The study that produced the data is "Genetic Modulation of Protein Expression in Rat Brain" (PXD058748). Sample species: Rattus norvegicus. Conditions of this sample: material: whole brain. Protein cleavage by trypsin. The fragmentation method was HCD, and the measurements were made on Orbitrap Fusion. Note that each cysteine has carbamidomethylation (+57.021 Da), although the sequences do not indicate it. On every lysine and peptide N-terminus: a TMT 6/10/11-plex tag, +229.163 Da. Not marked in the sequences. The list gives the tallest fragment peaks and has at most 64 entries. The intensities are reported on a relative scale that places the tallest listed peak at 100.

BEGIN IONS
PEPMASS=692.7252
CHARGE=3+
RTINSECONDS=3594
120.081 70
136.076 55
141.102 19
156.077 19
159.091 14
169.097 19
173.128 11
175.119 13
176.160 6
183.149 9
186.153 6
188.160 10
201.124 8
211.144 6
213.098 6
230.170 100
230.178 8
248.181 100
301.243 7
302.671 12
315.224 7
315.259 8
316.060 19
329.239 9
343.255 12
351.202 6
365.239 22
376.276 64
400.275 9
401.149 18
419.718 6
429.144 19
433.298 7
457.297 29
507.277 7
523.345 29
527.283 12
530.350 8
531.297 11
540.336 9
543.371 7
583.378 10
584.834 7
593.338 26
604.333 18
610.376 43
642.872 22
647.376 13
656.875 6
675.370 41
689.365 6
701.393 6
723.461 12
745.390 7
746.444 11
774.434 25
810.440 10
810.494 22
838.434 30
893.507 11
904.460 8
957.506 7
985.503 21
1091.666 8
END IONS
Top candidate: GLGM(ox)AYFPAISLSFK
Match probability: 0.99
Modified residues: oxidation on M4 | Calculated mass: 2075.1531 Da | Precursor error: +0.3 ppm | Bond coverage: 11 of 14 | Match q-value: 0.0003 | Neutral mass: 2075.154 Da | Order taken from the database: G1-L2, P8-I10
Peaks accounted for:
immonium F	120.081
immonium Y	136.076
int PA-CO	141.102
int PA	169.097
int IS-CO	173.128
int IS	201.124
cleaved tag	230.170
y1	376.276
b2	400.275
b3	457.297
y2	523.345
b4-CH4SO	540.336
b4	604.333
y3	610.376
a5	647.376
b5	675.370
y4	723.461
b6-CH4SO	774.434
y12++	810.440
y5	810.494
b6	838.434
a7	957.506
b7	985.503
y8	1091.666